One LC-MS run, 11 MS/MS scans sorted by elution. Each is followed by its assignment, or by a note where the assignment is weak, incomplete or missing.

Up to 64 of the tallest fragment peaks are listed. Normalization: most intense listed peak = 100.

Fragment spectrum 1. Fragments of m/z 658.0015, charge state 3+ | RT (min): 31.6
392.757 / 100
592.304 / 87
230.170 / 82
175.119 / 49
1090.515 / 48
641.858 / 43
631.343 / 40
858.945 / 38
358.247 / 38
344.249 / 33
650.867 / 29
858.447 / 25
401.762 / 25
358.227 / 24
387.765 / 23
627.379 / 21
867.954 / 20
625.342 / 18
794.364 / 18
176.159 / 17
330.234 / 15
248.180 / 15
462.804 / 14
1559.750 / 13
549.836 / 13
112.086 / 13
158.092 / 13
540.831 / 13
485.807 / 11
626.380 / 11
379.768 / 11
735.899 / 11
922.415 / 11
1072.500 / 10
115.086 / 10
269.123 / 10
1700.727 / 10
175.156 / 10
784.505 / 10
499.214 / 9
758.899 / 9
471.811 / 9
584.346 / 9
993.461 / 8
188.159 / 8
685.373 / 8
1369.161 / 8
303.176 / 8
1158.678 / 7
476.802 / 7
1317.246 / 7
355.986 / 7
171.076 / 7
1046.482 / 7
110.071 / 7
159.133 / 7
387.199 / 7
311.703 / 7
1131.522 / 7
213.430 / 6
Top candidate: [TMT6plex]-QK[TMT6plex]S[Phospho]PAQSDSTTQR
Estimated confidence: high, 99%
Share of listed intensity explained: 57%
Cleavages seen: 9 of 12
Source protein: AF4/FMR2 family member 4 (AFF4, Q9UHB7)
Protein positions: 547-559
Protein's organism: Homo sapiens
Neutral mass: 1970.983 Da
Fragment annotation: 175.119 y1, 303.176 y2, 592.304 y5, 794.364 y7, 922.415 y8, 993.461 y9, 1090.515 y10, 358.227 b1, 358.247 b2(2+), 158.092 y1-NH3, 387.199 y3-NH3, 1072.500 y10-H2O, 758.899 y12-H3PO4(2+), 784.505 b3-H3PO4, 392.757 b3-H3PO4(2+), 476.802 b5-H3PO4(2+), 540.831 b6-H3PO4(2+), 584.346 b7-H3PO4(2+), 641.858 b8-H3PO4(2+), 685.373 b9-H3PO4(2+), 735.899 b10-H3PO4(2+), 330.234 a1, 625.342 precursor-H3PO4(3+), 499.214 int(PAQSD), 112.086 R-NH3 immonium, 230.170 cleaved tag

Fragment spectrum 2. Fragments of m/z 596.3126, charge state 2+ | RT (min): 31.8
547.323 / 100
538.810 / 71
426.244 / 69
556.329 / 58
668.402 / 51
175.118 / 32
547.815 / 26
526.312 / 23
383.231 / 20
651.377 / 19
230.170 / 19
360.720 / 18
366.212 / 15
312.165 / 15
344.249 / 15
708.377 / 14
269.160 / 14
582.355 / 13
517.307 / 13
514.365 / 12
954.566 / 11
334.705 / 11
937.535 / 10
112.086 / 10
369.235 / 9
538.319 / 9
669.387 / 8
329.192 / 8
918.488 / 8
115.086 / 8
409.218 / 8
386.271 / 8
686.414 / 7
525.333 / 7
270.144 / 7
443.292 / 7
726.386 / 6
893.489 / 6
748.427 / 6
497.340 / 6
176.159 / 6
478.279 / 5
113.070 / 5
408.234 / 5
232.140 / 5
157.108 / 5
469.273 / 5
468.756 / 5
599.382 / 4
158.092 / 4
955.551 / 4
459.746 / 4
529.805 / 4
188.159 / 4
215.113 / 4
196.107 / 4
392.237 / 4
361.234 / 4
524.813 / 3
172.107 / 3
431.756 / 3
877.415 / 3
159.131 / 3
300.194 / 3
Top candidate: [TMT6plex]-RGVGS[Phospho]PPGR
Estimated confidence: high, 99%
Share of listed intensity explained: 50%
Cleavages seen: 7 of 8
Source protein: Histone-lysine N-methyltransferase NSD2 (NSD2, O96028)
Protein positions: 433-441
Protein's organism: Homo sapiens
Neutral mass: 1190.611 Da
Fragment annotation: 175.118 y1, 232.140 y2, 329.192 y3, 426.244 y4, 386.271 b1, 443.292 b2, 599.382 b4, 300.194 b4(2+), 157.108 y1-H2O, 158.092 y1-NH3, 215.113 y2-NH3, 312.165 y3-NH3, 408.234 y4-H2O, 409.218 y4-NH3, 708.377 y8-H3PO4, 525.333 b3-NH3, 582.355 b4-NH3, 668.402 b5-H3PO4, 334.705 b5-H3PO4(2+), 383.231 b6-H3PO4(2+), 431.756 b7-H3PO4(2+), 514.365 a3, 547.323 precursor-H3PO4(2+), 112.086 R-NH3 immonium, 230.170 cleaved tag

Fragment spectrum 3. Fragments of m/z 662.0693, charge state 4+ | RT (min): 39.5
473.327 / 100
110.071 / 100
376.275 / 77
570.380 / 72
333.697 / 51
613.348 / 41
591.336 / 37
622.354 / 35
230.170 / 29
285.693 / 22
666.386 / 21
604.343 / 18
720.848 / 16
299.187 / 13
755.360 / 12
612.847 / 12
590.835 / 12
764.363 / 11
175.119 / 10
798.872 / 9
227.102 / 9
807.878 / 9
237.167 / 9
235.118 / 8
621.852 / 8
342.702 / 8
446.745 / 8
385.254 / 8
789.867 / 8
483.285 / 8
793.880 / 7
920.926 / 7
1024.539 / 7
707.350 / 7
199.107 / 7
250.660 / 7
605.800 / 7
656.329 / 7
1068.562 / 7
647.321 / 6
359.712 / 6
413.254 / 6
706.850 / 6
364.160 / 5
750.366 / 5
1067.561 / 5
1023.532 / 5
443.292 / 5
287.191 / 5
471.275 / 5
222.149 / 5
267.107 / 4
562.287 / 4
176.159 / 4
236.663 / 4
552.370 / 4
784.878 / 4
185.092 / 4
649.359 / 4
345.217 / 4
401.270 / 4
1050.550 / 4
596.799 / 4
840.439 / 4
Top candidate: [TMT6plex]-GRGPS[Phospho]PEGSSSTESSPEHPPK[TMT6plex]
Estimated confidence: high, 98%
Share of listed intensity explained: 66%
Cleavages seen: 8 of 20
Source protein: Serine/arginine repetitive matrix protein 2 (SRRM2, Q9UQ35)
Protein positions: 1644-1664
Protein's organism: Homo sapiens
Neutral mass: 2644.248 Da
Fragment annotation: 376.275 y1, 473.327 y2, 237.167 y2(2+), 570.380 y3, 285.693 y3(2+), 287.191 b1, 443.292 b2, 222.149 b2(2+), 250.660 b3(2+), 299.187 b4(2+), 764.363 b5, 552.370 y3-H2O, 483.285 b3-NH3, 666.386 b5-H3PO4, 333.697 b5-H3PO4(2+), 446.745 b7-H3PO4(2+), 562.287 b10-H3PO4(2+), 605.800 b11-H3PO4(2+), 656.329 b12-H3PO4(2+), 720.848 b13-H3PO4(2+), 807.878 b15-H3PO4(2+), 920.926 b17-H3PO4(2+), 185.092 int(SP), 199.107 int(PE-CO), 227.102 int(PE), 235.118 int(HP), 267.107 int(EH), 364.160 int(PEH), 110.071 H immonium, 230.170 cleaved tag

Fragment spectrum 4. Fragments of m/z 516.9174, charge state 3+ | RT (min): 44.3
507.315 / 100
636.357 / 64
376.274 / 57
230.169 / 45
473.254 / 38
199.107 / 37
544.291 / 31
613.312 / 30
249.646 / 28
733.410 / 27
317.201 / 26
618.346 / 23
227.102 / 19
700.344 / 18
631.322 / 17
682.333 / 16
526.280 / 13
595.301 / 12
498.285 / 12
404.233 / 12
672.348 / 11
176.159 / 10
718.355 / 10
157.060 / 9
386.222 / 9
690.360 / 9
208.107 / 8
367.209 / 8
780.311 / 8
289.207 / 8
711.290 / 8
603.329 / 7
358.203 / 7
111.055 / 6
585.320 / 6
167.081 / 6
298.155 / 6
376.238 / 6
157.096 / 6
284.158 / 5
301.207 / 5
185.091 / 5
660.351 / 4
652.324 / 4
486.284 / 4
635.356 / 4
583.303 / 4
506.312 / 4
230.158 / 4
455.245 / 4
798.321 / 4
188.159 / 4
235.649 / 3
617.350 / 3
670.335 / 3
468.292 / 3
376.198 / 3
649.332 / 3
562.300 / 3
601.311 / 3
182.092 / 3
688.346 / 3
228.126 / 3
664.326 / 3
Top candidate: [TMT6plex]-SSSASS[Phospho]PEMK[TMT6plex]
Estimated confidence: low, 60%
Runners-up: [TMT6plex]-SSS[Phospho]ASSPEMK[TMT6plex] (very low, 25%); [TMT6plex]-SSSAS[Phospho]SPEMK[TMT6plex] (very low, 10%)
The peaks do not settle the modification site.
Source protein: Serine/arginine repetitive matrix protein 2 (SRRM2, Q9UQ35)
Protein positions: 1419-1428
Protein's organism: Homo sapiens
Neutral mass: 1547.730 Da
Fragment annotation for the leading candidate: 376.274 y1, 507.315 y2, 636.357 y3, 733.410 y4, 367.209 y4(2+), 317.201 b1, 404.233 b2, 562.300 b4, 649.332 b5, 618.346 y3-H2O, 358.203 y4-H2O(2+), 386.222 b2-H2O, 473.254 b3-H2O, 544.291 b4-H2O, 631.322 b5-H2O, 718.355 b6-H3PO4, 798.321 b6-H2O, 289.207 a1, 376.238 a2, 199.107 int(PE-CO), 227.102 int(PE), 230.169 cleaved tag

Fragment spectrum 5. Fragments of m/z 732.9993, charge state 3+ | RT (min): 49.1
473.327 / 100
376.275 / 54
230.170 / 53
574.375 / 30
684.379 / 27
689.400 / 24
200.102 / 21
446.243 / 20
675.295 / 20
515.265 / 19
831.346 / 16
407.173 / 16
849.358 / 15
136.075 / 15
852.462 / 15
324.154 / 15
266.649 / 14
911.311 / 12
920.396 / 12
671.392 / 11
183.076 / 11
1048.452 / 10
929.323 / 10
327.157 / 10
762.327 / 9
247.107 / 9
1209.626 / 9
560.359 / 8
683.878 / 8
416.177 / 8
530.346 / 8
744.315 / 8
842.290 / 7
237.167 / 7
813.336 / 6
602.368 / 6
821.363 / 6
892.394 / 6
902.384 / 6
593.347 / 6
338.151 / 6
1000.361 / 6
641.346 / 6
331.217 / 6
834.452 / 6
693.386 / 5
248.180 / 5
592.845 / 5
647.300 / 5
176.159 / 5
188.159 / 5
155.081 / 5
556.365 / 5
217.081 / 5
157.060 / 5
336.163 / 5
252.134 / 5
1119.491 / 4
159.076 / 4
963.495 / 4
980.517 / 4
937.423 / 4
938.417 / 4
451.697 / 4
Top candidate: [TMT6plex]-TDS[Phospho]C[Carbamidomethyl]SSAQAQYDTPK[TMT6plex]
Estimated confidence: high, 99%
Share of listed intensity explained: 63%
Cleavages seen: 8 of 14
Source protein: Discoidin, CUB and LCCL domain-containing protein 2 (DCBLD2, Q96PD2)
Protein positions: 722-736
Protein's organism: Homo sapiens
Neutral mass: 2195.976 Da
Fragment annotation: 376.275 y1, 473.327 y2, 237.167 y2(2+), 574.375 y3, 689.400 y4, 852.462 y5, 980.517 y6, 331.217 b1, 446.243 b2, 556.365 y3-H2O, 671.392 y4-H2O, 834.452 y5-H2O, 963.495 y6-NH3, 515.265 b3-H3PO4, 675.295 b4-H3PO4, 762.327 b5-H3PO4, 842.290 b5-H2O, 849.358 b6-H3PO4, 929.323 b6-H2O, 920.396 b7-H3PO4, 1000.361 b7-H2O, 1048.452 b8-H3PO4, 1119.491 b9-H3PO4, 159.076 int(SA), 200.102 int(AQ), 217.081 int(DT), 136.075 Y immonium, 230.170 cleaved tag

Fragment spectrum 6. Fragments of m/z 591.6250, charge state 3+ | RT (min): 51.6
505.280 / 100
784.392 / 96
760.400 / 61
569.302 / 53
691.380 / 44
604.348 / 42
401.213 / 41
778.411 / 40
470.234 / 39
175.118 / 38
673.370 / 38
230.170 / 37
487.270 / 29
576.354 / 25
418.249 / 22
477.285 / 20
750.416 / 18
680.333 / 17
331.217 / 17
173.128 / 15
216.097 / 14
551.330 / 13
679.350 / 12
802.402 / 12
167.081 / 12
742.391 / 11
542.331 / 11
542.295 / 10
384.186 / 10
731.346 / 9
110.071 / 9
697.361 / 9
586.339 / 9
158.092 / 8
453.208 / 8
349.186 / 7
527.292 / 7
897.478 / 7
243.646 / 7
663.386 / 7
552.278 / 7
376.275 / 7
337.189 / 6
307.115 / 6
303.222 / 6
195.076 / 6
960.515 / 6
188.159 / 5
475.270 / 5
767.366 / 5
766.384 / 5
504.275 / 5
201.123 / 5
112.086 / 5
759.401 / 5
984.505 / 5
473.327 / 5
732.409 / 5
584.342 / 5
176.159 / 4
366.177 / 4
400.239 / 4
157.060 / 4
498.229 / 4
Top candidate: [TMT6plex]-TSSVSSISQVS[Phospho]PER
Estimated confidence: high, 99%
Share of listed intensity explained: 80%
Cleavages seen: 8 of 13
Source protein: Phosphatidylinositol 4-kinase alpha (PI4KA, P42356)
Protein positions: 255-268
Protein's organism: Homo sapiens
Neutral mass: 1771.853 Da
Fragment annotation: 175.118 y1, 401.213 y3, 498.229 y8(2+), 331.217 b1, 418.249 b2, 505.280 b3, 604.348 b4, 691.380 b5, 778.411 b6, 158.092 y1-NH3, 384.186 y3-NH3, 470.234 y4-H3PO4, 569.302 y5-H3PO4, 697.361 y6-H3PO4, 349.186 y6-H3PO4(2+), 784.392 y7-H3PO4, 897.478 y8-H3PO4, 984.505 y9-H3PO4, 400.239 b2-H2O, 487.270 b3-H2O, 586.339 b4-H2O, 673.370 b5-H2O, 760.400 b6-H2O, 960.515 b8-H2O, 303.222 a1, 477.285 a3, 576.354 a4, 663.386 a5, 750.416 a6, 173.128 int(SI-CO), 201.123 int(SI), 216.097 int(SQ), 112.086 R-NH3 immonium, 230.170 cleaved tag

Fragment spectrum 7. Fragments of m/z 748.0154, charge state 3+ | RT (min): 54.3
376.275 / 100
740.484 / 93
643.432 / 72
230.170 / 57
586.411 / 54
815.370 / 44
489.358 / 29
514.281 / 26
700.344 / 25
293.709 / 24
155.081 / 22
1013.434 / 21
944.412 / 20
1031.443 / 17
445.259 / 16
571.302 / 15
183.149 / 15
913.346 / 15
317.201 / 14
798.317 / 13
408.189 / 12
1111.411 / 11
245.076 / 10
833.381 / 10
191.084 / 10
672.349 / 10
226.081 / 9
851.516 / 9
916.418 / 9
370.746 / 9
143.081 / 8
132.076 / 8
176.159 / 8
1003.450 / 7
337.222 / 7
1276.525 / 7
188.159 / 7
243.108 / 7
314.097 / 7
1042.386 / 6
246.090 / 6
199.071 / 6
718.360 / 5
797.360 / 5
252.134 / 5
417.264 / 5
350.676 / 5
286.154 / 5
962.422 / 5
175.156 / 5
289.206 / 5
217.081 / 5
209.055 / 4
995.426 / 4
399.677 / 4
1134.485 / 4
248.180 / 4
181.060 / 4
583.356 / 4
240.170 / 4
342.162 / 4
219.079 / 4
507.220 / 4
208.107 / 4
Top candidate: [TMT6plex]-SQS[Phospho]GEDESMNQPGPIK[TMT6plex]
Estimated confidence: fairly high, 90%
Share of listed intensity explained: 78%
Cleavages seen: 10 of 15
Source protein: Peroxisomal ATPase PEX1 (PEX1, O43933)
Protein positions: 1209-1224
Protein's organism: Homo sapiens
Neutral mass: 2241.024 Da
Fragment annotation: 376.275 y1, 489.358 y2, 586.411 y3, 293.709 y3(2+), 643.432 y4, 740.484 y5, 370.746 y5(2+), 317.201 b1, 445.259 b2, 798.317 b5, 913.346 b6, 1042.386 b7, 851.516 y6-NH3, 514.281 b3-H3PO4, 571.302 b4-H3PO4, 700.344 b5-H3PO4, 815.370 b6-H3PO4, 944.412 b7-H3PO4, 1031.443 b8-H3PO4, 1111.411 b8-H2O, 1276.525 b10-H3PO4, 289.206 a1, 417.264 a2, 155.081 int(PG), 191.084 int(SM-CO), 199.071 int(ES-H2O), 217.081 int(ES), 219.079 int(SM), 243.108 int(NQ), 245.076 int(ED), 246.090 int(MN), 252.134 int(PGP), 230.170 cleaved tag

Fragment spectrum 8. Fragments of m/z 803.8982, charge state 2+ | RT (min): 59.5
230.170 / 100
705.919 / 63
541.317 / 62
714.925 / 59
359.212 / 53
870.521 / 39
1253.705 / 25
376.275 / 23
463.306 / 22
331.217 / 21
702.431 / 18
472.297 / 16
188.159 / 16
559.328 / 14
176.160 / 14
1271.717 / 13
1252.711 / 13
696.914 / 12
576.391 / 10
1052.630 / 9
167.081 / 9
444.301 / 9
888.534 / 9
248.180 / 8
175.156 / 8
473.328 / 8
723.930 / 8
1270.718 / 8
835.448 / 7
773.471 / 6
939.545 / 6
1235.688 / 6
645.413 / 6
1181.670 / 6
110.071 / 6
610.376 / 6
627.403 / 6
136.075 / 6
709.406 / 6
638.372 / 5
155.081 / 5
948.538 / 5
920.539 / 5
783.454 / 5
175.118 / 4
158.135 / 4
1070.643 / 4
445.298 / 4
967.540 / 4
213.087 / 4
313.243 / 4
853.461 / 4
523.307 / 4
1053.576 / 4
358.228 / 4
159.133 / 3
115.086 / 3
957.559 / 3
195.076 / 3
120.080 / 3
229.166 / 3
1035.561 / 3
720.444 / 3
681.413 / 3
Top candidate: [TMT6plex]-ELS[Phospho]PAGS[Phospho]ISK[TMT6plex]
Estimated confidence: high, 98%
Share of listed intensity explained: 48%
Cleavages seen: 5 of 9
Source protein: Poly(A)-specific ribonuclease PARN (PARN, O95453)
Protein positions: 617-626
Protein's organism: Homo sapiens
Neutral mass: 1605.782 Da
Fragment annotation: 376.275 y1, 463.306 y2, 576.391 y3, 359.212 b1, 472.297 b2, 445.298 y2-H2O, 645.413 y4-H3PO4, 702.431 y5-H3PO4, 773.471 y6-H3PO4, 870.521 y7-H3PO4, 541.317 b3-H3PO4, 638.372 b4-H3PO4, 709.406 b5-H3PO4, 331.217 a1, 444.301 a2, 230.170 cleaved tag

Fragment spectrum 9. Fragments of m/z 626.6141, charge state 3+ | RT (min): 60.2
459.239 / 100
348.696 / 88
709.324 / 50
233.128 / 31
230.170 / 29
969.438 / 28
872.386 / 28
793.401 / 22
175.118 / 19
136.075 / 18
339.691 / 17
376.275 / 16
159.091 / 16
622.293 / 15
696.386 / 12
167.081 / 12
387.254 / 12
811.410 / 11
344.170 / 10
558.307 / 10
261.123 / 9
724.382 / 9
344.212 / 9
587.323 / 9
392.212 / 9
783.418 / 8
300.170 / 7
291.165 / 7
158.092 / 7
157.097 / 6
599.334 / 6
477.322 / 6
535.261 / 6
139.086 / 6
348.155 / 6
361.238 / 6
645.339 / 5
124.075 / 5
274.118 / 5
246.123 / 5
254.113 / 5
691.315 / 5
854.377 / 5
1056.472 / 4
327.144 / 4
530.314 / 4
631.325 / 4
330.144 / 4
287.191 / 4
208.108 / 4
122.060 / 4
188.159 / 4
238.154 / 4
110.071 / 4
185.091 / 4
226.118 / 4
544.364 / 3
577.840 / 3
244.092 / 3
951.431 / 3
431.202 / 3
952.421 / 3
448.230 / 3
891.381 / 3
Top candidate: [TMT6plex]-GGDVS[Phospho]PSPYSSSSWR
Estimated confidence: medium, 65%
Runners-up: [TMT6plex]-GGDVSPS[Phospho]PYSSSSWR (very low, 35%)
The peaks do not settle the modification site.
Source protein: Cyclin-dependent kinase 13 (CDK13, Q14004)
Protein positions: 379-393
Protein's organism: Homo sapiens
Neutral mass: 1876.820 Da
Fragment annotation for the leading candidate: 175.118 y1, 448.230 y3, 535.261 y4, 622.293 y5, 709.324 y6, 872.386 y7, 969.438 y8, 1056.472 y9, 287.191 b1, 344.212 b2, 459.239 b3, 558.307 b4, 158.092 y1-NH3, 344.170 y2-NH3, 431.202 y3-NH3, 691.315 y6-H2O, 854.377 y7-H2O, 951.431 y8-H2O, 952.421 y8-NH3, 724.382 b6-H3PO4, 811.410 b7-H3PO4, 891.381 b7-H2O, 530.314 a4, 157.097 int(PS-CO), 167.081 int(PS-H2O), 185.091 int(PS), 233.128 int(PY-CO), 246.123 int(SW-CO), 261.123 int(PY), 274.118 int(SW), 330.144 int(SPY-H2O), 348.155 int(SPY), 136.075 Y immonium, 159.091 W immonium, 230.170 cleaved tag

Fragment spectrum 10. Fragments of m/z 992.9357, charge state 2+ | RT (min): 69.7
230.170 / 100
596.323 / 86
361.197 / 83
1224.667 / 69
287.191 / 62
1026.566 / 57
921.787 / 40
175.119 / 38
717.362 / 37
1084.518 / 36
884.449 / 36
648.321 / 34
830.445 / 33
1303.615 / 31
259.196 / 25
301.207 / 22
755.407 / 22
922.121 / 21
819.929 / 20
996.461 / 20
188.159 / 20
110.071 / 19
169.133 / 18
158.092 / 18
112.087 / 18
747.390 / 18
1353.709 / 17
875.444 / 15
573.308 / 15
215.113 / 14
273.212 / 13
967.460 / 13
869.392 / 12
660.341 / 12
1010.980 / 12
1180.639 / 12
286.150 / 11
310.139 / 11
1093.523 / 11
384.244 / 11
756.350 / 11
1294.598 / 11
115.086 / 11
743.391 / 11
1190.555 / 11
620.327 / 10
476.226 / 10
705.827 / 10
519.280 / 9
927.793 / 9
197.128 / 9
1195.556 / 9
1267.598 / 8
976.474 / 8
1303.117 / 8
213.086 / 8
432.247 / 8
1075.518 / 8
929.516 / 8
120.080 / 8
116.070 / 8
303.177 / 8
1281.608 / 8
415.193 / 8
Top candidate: [TMT6plex]-AMSEVTS[Phospho]LHEDDWR
Estimated confidence: low, 60%
Runners-up: [TMT6plex]-AMSEVT[Phospho]SLHEDDWR (low, 40%)
The peaks do not settle the modification site.
Source protein: Lipolysis-stimulated lipoprotein receptor (LSR, Q86X29)
Protein positions: 430-443
Protein's organism: Homo sapiens
Neutral mass: 1983.857 Da
Fragment annotation for the leading candidate: 175.119 y1, 361.197 y2, 476.226 y3, 301.207 b1, 432.247 b2, 519.280 b3, 648.321 b4, 747.390 b5, 158.092 y1-NH3, 273.212 a1, 620.327 a4, 110.071 H immonium, 112.087 R-NH3 immonium, 230.170 cleaved tag

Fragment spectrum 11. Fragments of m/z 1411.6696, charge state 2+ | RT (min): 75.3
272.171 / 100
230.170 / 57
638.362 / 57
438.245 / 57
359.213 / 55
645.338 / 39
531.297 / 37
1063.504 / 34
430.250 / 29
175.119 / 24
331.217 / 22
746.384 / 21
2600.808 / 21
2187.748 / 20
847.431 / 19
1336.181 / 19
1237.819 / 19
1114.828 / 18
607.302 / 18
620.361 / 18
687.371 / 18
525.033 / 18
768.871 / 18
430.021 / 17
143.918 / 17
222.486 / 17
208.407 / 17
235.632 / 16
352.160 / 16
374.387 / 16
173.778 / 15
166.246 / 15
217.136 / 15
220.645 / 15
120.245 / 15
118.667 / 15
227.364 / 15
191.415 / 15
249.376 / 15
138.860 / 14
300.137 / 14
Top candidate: [TMT6plex]-EATNTTSEPSAPSQDLLDLSPS[Phospho]PR
Estimated confidence: fairly high, 90%
Share of listed intensity explained: 54%
Cleavages seen: 9 of 23
Source protein: TOM1-like protein 1 (TOM1L1, O75674)
Protein positions: 302-325
Protein's organism: Homo sapiens
Neutral mass: 2821.325 Da
Fragment annotation: 175.119 y1, 272.171 y2, 359.213 b1, 430.250 b2, 531.297 b3, 645.338 b4, 746.384 b5, 847.431 b6, 1063.504 b8, 438.245 y4-H3PO4, 638.362 y6-H3PO4, 331.217 a1, 230.170 cleaved tag

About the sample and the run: The biological material was derived from Homo sapiens. Sample details: material: biliary tract cancer cells; strain: KKU-055; time: 30 min; extract: Fe(III)-IMAC phosphopeptide enrichment. The protein sample was treated with trypsin for digestion. Data were collected on Q Exactive.